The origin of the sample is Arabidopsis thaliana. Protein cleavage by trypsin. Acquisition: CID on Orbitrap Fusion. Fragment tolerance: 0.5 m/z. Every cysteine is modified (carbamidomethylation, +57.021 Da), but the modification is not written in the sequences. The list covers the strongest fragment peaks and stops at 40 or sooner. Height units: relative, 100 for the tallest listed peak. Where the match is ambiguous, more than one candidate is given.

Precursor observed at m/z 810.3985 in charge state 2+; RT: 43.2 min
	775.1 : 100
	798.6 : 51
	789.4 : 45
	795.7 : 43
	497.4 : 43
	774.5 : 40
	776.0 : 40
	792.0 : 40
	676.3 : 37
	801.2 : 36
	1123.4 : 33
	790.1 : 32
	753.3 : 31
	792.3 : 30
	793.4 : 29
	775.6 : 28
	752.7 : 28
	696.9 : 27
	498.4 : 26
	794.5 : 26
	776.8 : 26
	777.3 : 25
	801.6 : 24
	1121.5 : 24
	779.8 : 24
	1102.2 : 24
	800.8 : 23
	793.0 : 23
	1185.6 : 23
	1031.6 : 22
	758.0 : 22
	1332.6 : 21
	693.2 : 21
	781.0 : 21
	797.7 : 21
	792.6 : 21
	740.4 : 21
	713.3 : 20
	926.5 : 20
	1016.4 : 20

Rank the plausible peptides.
YATVMQHITGDDIR 99%

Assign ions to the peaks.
{"y6": 676.3, "y7": 789.4, "prec-H2O 2+": 801.2, "y8": 926.5, "y10": 1185.6, "b12": 1332.6}

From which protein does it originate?
Phosphoinositide phosphatase SAC7 (SAC7, Q9C5G5), residues 328 to 341; the same sequence is also encoded elsewhere (other genes: 1).

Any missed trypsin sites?
Missed sites: 0.